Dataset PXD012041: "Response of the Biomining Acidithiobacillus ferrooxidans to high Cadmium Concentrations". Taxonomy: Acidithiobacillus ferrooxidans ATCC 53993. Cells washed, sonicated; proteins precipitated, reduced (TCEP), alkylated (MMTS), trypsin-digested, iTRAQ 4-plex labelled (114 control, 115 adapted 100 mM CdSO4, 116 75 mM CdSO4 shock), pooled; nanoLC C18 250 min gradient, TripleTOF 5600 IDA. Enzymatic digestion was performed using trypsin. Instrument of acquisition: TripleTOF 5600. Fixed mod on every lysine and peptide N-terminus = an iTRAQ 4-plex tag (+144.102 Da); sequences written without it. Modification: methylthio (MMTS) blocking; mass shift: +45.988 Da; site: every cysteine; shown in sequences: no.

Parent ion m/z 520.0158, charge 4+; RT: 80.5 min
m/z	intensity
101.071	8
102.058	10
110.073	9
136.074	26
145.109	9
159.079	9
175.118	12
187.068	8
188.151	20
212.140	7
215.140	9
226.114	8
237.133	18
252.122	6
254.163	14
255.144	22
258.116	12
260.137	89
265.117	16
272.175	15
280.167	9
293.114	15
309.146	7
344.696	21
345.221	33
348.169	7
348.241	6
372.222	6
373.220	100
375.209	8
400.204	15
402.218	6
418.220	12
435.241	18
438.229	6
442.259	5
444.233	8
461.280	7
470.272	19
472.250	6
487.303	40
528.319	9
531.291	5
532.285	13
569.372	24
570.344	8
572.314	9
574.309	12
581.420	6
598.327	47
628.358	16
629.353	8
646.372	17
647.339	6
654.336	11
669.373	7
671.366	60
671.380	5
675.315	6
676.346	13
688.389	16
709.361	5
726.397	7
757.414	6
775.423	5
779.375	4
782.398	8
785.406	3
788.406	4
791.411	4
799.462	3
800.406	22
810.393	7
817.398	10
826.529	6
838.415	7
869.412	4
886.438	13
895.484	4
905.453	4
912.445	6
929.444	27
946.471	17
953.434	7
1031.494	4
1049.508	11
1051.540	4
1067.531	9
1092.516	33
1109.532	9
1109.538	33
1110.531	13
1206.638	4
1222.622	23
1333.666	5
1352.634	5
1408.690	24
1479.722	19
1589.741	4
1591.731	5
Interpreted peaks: y1 +R = 175.118, y2 +P = 272.175, y3 +Y = 435.241, y5 +PR = 688.389, y5++ = 344.696, y7 +EE = 946.471, y8 +Y = 1109.538, y9 +I = 1222.622, y10++ +E = 676.346, y11 +G = 1408.690, y12 +A = 1479.722, b1 +D = 260.137, b2 +L = 373.220, b3 +P = 470.272, b4 +Q = 598.327, b5 +A = 669.373, b6 +G = 726.397, y2-H2O = 254.163, y2-NH3 = 255.144, y4-NH3 = 574.309, y5-NH3 = 671.366, y6-NH3 = 800.406, y7-NH3 = 929.444, y8-NH3 = 1092.516, y10-H2O = 1333.666, y13-H2O = 1589.741, b6-NH3 = 709.361, b7-NH3 = 838.415, a2 = 345.221, int. YE-CO = 265.117, int. YE = 293.114, Q immonium = 101.071, Y immonium = 136.074, cleaved tag = 145.109
Possible sequences:
- DLPQAGEIYEEPRYPR	0.99
Modified residues: only the fixed ones
Formula: C90[13C]3H141N24[15N]O29
Calculated monoisotopic mass: 2076.0398 Da
Cleavages seen: 13 of 15
Source protein: Uncharacterized protein (DN052_07885, A0A2W1K320)
Position in protein: 170-185
Species: Acidithiobacillus ferrooxidans
Neutral mass: 2076.034 Da
Order not fixed by the main ion series: P12-R13